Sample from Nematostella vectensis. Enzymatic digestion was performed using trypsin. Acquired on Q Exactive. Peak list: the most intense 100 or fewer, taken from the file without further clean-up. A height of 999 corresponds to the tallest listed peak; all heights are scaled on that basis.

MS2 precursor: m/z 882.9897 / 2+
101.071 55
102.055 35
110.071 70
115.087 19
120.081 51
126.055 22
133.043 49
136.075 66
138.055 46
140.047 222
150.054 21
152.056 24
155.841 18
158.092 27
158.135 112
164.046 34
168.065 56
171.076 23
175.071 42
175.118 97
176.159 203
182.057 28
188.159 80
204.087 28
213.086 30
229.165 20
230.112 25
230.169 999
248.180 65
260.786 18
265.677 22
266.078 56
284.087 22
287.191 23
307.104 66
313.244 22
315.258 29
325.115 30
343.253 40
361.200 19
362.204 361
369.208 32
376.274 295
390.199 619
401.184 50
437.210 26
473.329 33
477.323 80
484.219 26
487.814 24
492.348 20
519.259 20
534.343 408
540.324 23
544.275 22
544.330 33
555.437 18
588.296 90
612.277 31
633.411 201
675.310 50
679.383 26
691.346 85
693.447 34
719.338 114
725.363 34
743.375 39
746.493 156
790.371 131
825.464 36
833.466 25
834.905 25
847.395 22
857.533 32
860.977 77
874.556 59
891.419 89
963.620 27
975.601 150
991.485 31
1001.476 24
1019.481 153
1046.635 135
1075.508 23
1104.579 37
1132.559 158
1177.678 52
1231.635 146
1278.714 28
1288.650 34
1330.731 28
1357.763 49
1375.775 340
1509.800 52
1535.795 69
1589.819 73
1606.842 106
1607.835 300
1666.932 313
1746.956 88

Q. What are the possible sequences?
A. (+229.16)-C(+57.02)PTMATQLVGTK(+229.16)
Estimated confidence: almost certain, 99%

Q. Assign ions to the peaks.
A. 101.071 [imm(Q)], 133.043 [imm(C(cam))], 230.112 [internal-TQ], 230.169 [tag ion], 362.204 [a1], 376.274 [y1], 390.199 [b1], 401.184 [internal-PTMA], 477.323 [y2], 534.343 [y3], 588.296 [b3], 633.411 [y4], 679.383 [y11-H2O 2+], 691.346 [a4], 719.338 [b4], 746.493 [y5], 790.371 [b5], 857.533 [y6-NH3], 874.556 [y6], 891.419 [b6], 975.601 [y7], 991.485 [a7], 1001.476 [b7-H2O], 1019.481 [b7], 1046.635 [y8], 1132.559 [b8], 1177.678 [y9], 1231.635 [b9], 1278.714 [y10], 1288.650 [b10], 1357.763 [y11-H2O], 1375.775 [y11]

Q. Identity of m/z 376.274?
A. The peak at m/z 376.274 comes from y1, that is, the last residue (K), charge 1+.

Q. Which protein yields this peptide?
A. Glutathione synthetase (NEMVEDRAFT_v1g130991, A7STC4), residues 304 to 315.

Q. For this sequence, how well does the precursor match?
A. By calculation the m/z is 882.9913, which means an error of -1.8 ppm.